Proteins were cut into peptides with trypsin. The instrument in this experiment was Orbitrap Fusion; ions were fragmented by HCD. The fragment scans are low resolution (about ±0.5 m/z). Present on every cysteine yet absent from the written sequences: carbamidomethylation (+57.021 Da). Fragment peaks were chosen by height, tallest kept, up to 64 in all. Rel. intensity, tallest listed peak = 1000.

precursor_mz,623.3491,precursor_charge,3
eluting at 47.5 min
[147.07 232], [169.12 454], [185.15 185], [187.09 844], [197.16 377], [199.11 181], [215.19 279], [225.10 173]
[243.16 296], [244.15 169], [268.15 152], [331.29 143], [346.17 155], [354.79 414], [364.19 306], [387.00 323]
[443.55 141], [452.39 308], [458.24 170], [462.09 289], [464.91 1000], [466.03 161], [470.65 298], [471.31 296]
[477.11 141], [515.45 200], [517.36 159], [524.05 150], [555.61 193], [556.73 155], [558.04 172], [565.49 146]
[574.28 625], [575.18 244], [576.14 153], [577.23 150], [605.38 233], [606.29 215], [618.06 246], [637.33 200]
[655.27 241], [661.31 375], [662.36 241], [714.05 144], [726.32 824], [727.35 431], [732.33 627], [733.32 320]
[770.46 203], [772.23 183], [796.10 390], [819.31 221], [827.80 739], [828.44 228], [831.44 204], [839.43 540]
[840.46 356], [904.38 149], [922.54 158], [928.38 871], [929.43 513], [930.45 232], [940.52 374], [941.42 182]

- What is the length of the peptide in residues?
  19 residues long.

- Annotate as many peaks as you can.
  y1 +K	147.07
y3 +CG	364.19
y4 +I	477.11
y5 +P	574.28
y6 +S	661.31
y6^2+	331.29
y7 +A	732.33
y8 +V	831.44
y9 +P	928.38
y9^2+	464.91
y10^2+ +T	515.45
b7	655.27
b8 +A	726.32
b9 +I	839.43
b10 +T	940.52
y3-H2O	346.17
b2-NH3	169.12
b7-H2O	637.33
b10-H2O	922.54
y5 iso1	575.18
b8 iso1	727.35
y7 iso1	733.32
b9 iso1	840.46
y9 iso1	929.43
b10 iso1	941.42

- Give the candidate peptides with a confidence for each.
  * KGLASPTAITPVASPICGK (confident)

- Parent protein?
  Supervillin (SVIL, O95425), residues 1221 to 1239.

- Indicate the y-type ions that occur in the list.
  y1, y3, y4, y5, y6, y7, y8, y9 and y10.